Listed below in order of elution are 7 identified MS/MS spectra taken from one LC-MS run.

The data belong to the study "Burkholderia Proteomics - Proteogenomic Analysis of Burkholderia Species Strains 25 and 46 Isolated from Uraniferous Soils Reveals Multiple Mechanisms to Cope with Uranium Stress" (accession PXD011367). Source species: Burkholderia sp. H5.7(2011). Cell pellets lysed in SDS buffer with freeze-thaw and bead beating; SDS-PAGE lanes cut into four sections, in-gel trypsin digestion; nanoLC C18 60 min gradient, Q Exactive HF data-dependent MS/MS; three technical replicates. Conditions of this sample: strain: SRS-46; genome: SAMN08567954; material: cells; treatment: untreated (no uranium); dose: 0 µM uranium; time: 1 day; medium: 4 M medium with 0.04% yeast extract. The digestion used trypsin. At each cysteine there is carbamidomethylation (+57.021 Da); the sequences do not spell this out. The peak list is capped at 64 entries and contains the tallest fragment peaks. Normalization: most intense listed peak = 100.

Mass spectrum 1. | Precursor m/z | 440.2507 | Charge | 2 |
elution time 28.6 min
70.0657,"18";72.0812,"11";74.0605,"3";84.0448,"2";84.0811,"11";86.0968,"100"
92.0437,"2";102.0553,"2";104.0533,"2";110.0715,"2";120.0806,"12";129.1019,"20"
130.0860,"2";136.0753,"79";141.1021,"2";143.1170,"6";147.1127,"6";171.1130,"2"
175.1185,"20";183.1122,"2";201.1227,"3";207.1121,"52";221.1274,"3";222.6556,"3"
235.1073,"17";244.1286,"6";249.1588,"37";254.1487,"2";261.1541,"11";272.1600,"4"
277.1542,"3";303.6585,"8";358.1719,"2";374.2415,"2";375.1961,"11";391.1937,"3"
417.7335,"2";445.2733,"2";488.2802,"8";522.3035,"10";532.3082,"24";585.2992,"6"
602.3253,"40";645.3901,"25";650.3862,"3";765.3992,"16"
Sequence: AYISALNK (prob. 99%)
PTMs: none
Matched intensity: 67%
Bonds covered: 6 of 7
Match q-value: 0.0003
What each peak is: 84.0811 Imm-K-NH3, 86.0968 Imm-L/I, 129.1019 y1-H2O, 130.0860 y1-NH3, 136.0753 Imm-Y, 147.1127 y1, 183.1122 int(IS-H2O), 201.1227 int(IS), 207.1121 a2, 235.1073 b2, 244.1286 y2-NH3, 249.1588 int(YI-CO), 254.1487 int(ISA-H2O), 261.1541 y2, 272.1600 int(ISA), 277.1542 int(YI), 374.2415 y3, 445.2733 y4, 532.3082 y5, 645.3901 y6

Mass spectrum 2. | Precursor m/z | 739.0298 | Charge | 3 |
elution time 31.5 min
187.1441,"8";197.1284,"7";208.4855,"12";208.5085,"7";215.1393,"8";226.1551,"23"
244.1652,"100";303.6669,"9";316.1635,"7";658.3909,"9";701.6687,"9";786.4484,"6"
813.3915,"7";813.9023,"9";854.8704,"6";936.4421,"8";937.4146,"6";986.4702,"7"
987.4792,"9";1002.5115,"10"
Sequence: ITEM(ox)VHNEDKSEGAPAFVPK (prob. 90%)
PTMs: oxidation on M4
Matched intensity: 77%
Bonds covered: 7 of 19
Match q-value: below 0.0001
What each peak is: 187.1441 a2, 197.1284 b2-H2O, 215.1393 b2, 226.1551 y2-H2O, 244.1652 y2, 316.1635 int(PAF), 658.3909 y6, 786.4484 y8, 813.3915 y15²⁺, 854.8704 b16-NH3²⁺, 936.4421 y17²⁺, 986.4702 b18²⁺, 1002.5115 y10

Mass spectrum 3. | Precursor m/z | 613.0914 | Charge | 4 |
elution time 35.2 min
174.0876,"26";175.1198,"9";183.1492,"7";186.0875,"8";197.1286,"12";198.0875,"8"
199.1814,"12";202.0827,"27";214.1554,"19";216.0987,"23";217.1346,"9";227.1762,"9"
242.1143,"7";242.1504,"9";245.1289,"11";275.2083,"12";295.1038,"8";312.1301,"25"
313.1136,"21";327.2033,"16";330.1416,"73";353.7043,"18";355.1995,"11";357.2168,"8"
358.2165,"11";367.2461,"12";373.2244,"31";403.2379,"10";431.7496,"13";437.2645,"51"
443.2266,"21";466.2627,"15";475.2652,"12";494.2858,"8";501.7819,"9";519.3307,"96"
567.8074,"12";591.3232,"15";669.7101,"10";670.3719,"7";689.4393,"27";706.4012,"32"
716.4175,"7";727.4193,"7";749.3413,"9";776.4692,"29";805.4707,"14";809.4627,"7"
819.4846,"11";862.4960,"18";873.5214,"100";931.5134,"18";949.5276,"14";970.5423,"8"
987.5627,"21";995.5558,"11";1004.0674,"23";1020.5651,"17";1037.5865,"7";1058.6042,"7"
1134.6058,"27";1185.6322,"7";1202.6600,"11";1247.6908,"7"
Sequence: NSQLPLRPGANVGSANPSGIPFKK (prob. 99%)
PTMs: none
Matched intensity: 68%
Bonds covered: 12 of 23
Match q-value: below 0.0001
What each peak is: 174.0876 a2, 186.0875 int(AN), 198.0875 int(SQ-H2O), 202.0827 b2, 214.1554 int(QL-CO), 216.0987 int(SQ), 217.1346 int(PF-CO), 242.1143 int(PSG), 242.1504 int(QL), 245.1289 int(PF), 275.2083 y2, 312.1301 b3-H2O, 313.1136 b3-NH3, 330.1416 b3, 355.1995 int(PSGI), 358.2165 int(IPF), 367.2461 int(PLR), 373.2244 int(PFK), 437.2645 y8²⁺, 443.2266 b4, 494.2858 y9²⁺, 519.3307 y4, 669.7101 y20³⁺, 689.4393 y6, 776.4692 y7, 809.4627 b7, 873.5214 y8, 970.5423 y9-NH3, 987.5627 y9, 995.5558 y20-NH3²⁺, 1004.0674 y20²⁺, 1058.6042 y10, 1185.6322 y12-NH3, 1202.6600 y12, 1247.6908 b12

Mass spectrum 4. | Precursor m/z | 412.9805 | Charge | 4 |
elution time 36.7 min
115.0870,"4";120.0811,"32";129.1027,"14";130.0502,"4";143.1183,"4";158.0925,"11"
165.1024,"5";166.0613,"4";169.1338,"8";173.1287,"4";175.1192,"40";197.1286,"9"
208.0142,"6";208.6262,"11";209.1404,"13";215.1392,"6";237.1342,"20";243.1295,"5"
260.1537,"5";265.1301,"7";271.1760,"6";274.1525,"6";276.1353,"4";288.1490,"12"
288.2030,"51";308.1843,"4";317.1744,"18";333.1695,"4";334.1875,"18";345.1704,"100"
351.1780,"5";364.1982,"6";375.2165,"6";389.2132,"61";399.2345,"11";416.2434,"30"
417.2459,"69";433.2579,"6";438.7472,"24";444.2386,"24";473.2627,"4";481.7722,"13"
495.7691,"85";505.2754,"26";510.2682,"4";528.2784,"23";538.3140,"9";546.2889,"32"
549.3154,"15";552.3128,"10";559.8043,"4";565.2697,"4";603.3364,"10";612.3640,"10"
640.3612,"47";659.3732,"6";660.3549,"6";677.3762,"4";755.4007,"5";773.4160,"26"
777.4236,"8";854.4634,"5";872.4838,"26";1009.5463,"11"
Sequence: RMGVPVHVNIEEIR (prob. 99%)
PTMs: none
Matched intensity: 81%
Bonds covered: 11 of 13
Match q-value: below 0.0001
What each peak is: 158.0925 y1-NH3, 169.1338 int(VP-CO), 175.1192 y1, 197.1286 int(VP), 209.1404 int(VH-CO), 237.1342 int(VH), 260.1537 a2, 271.1760 y2-NH3, 288.1490 b2, 288.2030 y2, 317.1744 a3, 334.1875 int(PVH), 345.1704 b3, 351.1780 int(HVN), 389.2132 b7²⁺, 399.2345 y3-H2O, 416.2434 a4, 417.2459 y3, 433.2579 int(VPVH), 438.7472 b8²⁺, 444.2386 b4, 495.7691 b9²⁺, 505.2754 y8²⁺, 528.2784 y4-H2O, 546.2889 y4, 552.3128 b10²⁺, 603.3364 y10²⁺, 612.3640 a6, 640.3612 b6, 659.3732 y5, 755.4007 y6-H2O, 773.4160 y6, 777.4236 b7, 872.4838 y7, 1009.5463 y8

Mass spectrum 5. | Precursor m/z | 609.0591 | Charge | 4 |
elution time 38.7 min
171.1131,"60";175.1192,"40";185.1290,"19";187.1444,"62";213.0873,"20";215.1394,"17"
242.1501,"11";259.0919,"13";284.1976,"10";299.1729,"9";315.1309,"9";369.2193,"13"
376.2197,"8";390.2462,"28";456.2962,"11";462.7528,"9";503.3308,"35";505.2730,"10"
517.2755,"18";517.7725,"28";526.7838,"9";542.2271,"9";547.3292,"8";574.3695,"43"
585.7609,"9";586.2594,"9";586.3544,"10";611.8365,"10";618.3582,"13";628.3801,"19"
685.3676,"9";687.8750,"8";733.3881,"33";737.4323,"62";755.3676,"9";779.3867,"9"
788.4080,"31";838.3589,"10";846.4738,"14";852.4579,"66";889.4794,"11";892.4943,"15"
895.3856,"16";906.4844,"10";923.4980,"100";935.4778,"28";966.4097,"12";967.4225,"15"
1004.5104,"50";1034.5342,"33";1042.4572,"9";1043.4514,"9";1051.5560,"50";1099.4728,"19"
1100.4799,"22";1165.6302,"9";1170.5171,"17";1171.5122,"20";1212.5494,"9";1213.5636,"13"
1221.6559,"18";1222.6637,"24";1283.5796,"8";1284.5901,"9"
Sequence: QAGDGAHWNQFGLQADYALSKR (prob. 90%)
PTMs: none
Matched intensity: 49%
Bonds covered: 9 of 21
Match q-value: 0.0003
From protein: Porin (WK67_30190, A0AAU8UL73)
What each peak is: 171.1131 int(GL), 175.1192 y1, 185.1290 int(AL), 242.1501 int(LQ), 299.1729 int(GLQ), 315.1309 int(QAD), 369.2193 y6²⁺, 390.2462 y3, 503.3308 y4, 517.2755 y9-H2O²⁺, 517.7725 y9-NH3²⁺, 574.3695 y5, 737.4323 y6, 852.4579 y7, 923.4980 y8, 1034.5342 y9-NH3, 1051.5560 y9, 1221.6559 y11, 1222.6637 y11 iso1

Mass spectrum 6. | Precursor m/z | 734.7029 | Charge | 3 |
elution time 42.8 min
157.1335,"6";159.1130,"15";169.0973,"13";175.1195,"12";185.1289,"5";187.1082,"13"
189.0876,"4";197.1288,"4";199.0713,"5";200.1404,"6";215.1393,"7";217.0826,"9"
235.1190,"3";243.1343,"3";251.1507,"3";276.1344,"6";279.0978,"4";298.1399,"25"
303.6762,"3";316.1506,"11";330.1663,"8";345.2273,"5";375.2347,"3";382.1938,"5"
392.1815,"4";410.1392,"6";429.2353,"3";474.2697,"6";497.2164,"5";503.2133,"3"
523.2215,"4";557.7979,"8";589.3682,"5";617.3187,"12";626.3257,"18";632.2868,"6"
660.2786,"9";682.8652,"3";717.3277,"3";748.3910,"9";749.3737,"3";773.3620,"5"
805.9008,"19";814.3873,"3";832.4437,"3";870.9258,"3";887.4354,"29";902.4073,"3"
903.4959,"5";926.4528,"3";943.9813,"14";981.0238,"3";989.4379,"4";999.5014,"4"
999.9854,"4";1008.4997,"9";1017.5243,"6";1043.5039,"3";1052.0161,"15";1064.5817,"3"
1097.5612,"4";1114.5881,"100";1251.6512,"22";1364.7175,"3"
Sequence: VSELYDMIHPNANETLTVR (prob. 99%)
PTMs: none
Matched intensity: 84%
Bonds covered: 14 of 18
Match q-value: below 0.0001
What each peak is: 159.1130 a2, 169.0973 b2-H2O, 175.1195 y1, 187.1082 b2, 189.0876 int(SE-CO), 197.1288 int(TL-H2O), 199.0713 int(SE-H2O), 215.1393 int(TL), 217.0826 int(SE), 235.1190 int(HP), 243.1343 int(EL), 251.1507 int(IH), 279.0978 int(YD), 298.1399 b3-H2O, 316.1506 b3, 330.1663 int(SEL), 375.2347 y3, 382.1938 int(MIH), 392.1815 int(LYD), 410.1392 int(YDM), 429.2353 b4, 497.2164 int(DMIH), 523.2215 int(LYDM), 557.7979 y10²⁺, 589.3682 y5, 617.3187 y11-H2O²⁺, 626.3257 y11²⁺, 682.8652 y12²⁺, 748.3910 y13²⁺, 805.9008 y14²⁺, 887.4354 y15²⁺, 903.4959 y8, 943.9813 y16²⁺, 999.5014 y17-H2O²⁺, 999.9854 y17-NH3²⁺, 1008.4997 y17²⁺, 1017.5243 y9, 1043.5039 y18-NH3²⁺, 1052.0161 y18²⁺, 1097.5612 y10-NH3, 1114.5881 y10, 1251.6512 y11, 1364.7175 y12

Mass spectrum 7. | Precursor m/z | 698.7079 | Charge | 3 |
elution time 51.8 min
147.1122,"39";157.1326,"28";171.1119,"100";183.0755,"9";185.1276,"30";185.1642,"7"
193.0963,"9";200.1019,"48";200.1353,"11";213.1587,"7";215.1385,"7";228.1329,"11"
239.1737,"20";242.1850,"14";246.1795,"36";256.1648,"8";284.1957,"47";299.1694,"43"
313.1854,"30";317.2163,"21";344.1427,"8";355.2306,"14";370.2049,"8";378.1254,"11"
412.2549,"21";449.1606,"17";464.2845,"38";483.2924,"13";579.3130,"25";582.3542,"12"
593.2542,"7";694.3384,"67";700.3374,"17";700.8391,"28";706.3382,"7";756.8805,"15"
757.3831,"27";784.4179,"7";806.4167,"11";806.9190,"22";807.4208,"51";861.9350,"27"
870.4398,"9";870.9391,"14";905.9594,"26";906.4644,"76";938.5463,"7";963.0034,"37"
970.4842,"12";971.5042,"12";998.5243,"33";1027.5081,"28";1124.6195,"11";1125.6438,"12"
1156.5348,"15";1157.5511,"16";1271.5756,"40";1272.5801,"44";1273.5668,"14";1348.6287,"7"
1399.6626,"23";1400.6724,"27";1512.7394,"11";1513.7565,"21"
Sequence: VAIAQVLKDEGYIDDFAVK (prob. 99%)
PTMs: none
Matched intensity: 77%
Bonds covered: 17 of 18
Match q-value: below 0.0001
What each peak is: 147.1122 y1, 157.1326 int(AI-CO), 171.1119 b2, 185.1276 int(AI), 185.1642 int(VL-CO), 200.1019 int(AQ), 213.1587 int(VL), 228.1329 int(QV), 242.1850 int(LK), 246.1795 y2, 256.1648 int(AIA), 284.1957 b3, 299.1694 int(AQV), 313.1854 int(IAQ), 317.2163 y3, 344.1427 int(IDD), 355.2306 b4, 378.1254 int(DDF), 412.2549 int(IAQV), 464.2845 y4, 483.2924 b5, 579.3130 y5, 582.3542 b6, 694.3384 y6, 700.3374 y12²⁺, 700.8391 y12²⁺ iso1, 756.8805 y13²⁺, 757.3831 y13²⁺ iso1, 806.4167 y14²⁺, 806.9190 b15-H2O²⁺, 807.4208 y7, 861.9350 y15-NH3²⁺, 870.4398 y15²⁺, 870.9391 y15²⁺ iso1, 905.9594 y16²⁺, 970.4842 y8, 1027.5081 y9, 1124.6195 b11, 1156.5348 y10, 1271.5756 y11, 1272.5801 y11 iso1, 1399.6626 y12, 1400.6724 y12 iso1, 1512.7394 y13